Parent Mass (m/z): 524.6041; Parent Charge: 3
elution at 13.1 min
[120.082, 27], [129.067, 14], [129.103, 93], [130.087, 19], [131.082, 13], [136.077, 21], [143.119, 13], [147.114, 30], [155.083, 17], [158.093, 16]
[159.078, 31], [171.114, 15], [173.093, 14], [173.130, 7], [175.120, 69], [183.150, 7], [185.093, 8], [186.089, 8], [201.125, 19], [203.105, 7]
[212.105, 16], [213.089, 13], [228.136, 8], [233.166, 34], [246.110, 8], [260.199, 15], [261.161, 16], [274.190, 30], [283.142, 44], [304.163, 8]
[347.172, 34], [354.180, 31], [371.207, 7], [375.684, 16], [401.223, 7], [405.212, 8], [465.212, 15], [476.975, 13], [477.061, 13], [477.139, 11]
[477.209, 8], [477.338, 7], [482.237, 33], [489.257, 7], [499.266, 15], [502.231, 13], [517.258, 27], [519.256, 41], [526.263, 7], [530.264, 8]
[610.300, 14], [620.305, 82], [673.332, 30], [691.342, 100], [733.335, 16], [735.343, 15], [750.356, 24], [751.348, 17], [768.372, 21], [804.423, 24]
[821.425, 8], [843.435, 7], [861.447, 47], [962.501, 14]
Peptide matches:
* PGQAQQTGLATNTER (confident, 99%)
PTMs: none | Elemental formula: C63H106N22O25 | Precursor error: +13.0 ppm | Share of listed intensity explained: 56% | Bond coverage: 13 of 14 | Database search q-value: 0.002 | Species: Homo sapiens | Measured neutral mass: 1570.790 Da | Cleavage: one end was not made by the enzyme
Annotation:
* 175.120 = y1
* 304.163 = y2
* 405.212 = y3
* 519.256 = y4
* 620.305 = y5
* 691.342 = y6
* 804.423 = y7
* 861.447 = y8
* 962.501 = y9
* 155.083 = b2
* 283.142 = b3
* 354.180 = b4
* 482.237 = b5
* 610.300 = b6
* 768.372 = b8
* 158.093 = y1-NH3
* 502.231 = y4-NH3
* 673.332 = y6-H2O
* 843.435 = y8-H2O
* 465.212 = b5-NH3
* 750.356 = b8-H2O
* 751.348 = b8-NH3
* 131.082 = int(TG-CO)
* 143.119 = int(GL-CO)
* 159.078 = int(TG)
* 171.114 = int(GL)
* 173.093 = int(AT)
* 186.089 = int(GQ)

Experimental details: Taxonomy: Homo sapiens. Sample details: strain: HEK293T; material: cells; genotype: stable expression of C-terminal SFB-tagged SLX4IP; treatment: untreated; extract: tandem affinity purification (streptavidin and S-protein beads). The digesting enzyme was trypsin. Acquisition details: instrument Q Exactive, fragmentation HCD.